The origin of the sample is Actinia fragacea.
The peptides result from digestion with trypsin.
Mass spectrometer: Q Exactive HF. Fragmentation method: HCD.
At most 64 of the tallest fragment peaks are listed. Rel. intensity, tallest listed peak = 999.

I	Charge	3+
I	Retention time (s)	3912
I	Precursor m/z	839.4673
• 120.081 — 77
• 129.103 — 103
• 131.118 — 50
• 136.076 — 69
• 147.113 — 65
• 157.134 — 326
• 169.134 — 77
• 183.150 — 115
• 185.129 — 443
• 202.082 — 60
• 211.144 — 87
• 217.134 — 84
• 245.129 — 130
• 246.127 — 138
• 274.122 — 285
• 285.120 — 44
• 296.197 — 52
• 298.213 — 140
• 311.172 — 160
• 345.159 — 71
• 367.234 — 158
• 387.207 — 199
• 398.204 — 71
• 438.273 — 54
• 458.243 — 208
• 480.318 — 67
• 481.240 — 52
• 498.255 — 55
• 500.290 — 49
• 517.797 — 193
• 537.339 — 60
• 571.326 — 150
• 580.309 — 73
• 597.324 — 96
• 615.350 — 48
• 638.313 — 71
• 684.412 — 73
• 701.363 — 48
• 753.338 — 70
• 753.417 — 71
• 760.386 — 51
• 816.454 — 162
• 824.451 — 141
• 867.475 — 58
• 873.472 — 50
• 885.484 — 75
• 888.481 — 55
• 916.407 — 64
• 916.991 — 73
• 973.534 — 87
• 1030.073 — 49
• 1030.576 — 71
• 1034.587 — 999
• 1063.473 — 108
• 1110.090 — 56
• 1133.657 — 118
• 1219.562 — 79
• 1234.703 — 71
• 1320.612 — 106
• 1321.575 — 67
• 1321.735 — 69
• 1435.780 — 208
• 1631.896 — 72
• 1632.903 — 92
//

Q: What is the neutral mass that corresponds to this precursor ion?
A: M = (m/z − 1.00728) × 3 = 2515.380 Da.

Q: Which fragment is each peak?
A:
129.103 → y1-H2O
136.076 → imm(Y)
147.113 → y1
157.134 → a2
183.150 → internal-PI-CO
185.129 → b2
202.082 → internal-SN
211.144 → internal-PI
246.127 → internal-IC[Carbamidomethyl]-CO
274.122 → internal-IC[Carbamidomethyl]
298.213 → b3
311.172 → internal-NPV
387.207 → internal-IIC[Carbamidomethyl]
398.204 → internal-SNPV
438.273 → y3
458.243 → b4
498.255 → internal-PIASE
500.290 → internal-IIC[Carbamidomethyl]I
517.797 → y9++
537.339 → y4
571.326 → b5
597.324 → internal-PIASEV
684.412 → b6
753.417 → y6
816.454 → y15++
824.451 → y7
867.475 → b8-H2O
873.472 → y16++
885.484 → b8
916.991 → y17++
973.534 → y18++
1030.073 → y19++
1030.576 → y19++ isotope
1034.587 → y9
1110.090 → y20++
1133.657 → y10
1234.703 → y11
1321.735 → y12
1435.780 → y13
1631.896 → y15
1632.903 → y15 isotope

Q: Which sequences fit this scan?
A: AIIC[Carbamidomethyl]IISNPVNSTVPIASEVYKK
Confidence: 0.99
Also possible: nothing close

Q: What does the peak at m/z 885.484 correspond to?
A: m/z 885.484 corresponds to b8, i.e. the first 8 residues (AIICIISN), charge 1+.